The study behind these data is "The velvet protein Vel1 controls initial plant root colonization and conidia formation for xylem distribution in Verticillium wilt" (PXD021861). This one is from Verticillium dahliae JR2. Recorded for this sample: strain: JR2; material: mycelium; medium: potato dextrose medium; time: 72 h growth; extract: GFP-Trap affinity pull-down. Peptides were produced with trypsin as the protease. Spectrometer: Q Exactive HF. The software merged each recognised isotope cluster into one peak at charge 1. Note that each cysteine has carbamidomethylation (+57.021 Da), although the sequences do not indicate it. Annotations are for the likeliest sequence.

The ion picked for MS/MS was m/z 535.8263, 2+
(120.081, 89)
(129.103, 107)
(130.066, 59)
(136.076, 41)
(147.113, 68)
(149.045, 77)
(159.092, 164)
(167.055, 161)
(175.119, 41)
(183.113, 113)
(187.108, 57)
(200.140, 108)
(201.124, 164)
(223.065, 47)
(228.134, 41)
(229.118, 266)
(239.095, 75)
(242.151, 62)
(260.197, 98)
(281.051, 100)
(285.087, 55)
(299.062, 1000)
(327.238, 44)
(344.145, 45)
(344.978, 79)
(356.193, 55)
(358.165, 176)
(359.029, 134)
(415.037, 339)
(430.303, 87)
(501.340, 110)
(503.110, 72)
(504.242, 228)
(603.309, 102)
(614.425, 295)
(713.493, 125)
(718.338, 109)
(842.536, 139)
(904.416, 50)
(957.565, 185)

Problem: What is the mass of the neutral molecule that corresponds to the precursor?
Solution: By the relation M = (m/z − 1.00728) × 2, M is 1069.638 Da.

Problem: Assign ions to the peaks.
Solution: y(1)-H2O 129.10 | y(1) 147.11 | a(2) 201.12 | b(2) 229.12 | int LAG 242.15 | y(2) 260.20 | int DEV 344.15 | b(3) 358.17 | y(4) 430.30 | y(5) 501.34 | y(6) 614.43 | y(7) 713.49 | y(8) 842.54 | y(9) 957.57

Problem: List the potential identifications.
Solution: LDEVLAGILK
Estimated confidence: 99%
Other candidates: nothing close

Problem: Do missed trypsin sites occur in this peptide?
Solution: Missed cleavages: none.

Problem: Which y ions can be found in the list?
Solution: y1, y2, y4, y5, y6, y7, y8 and y9.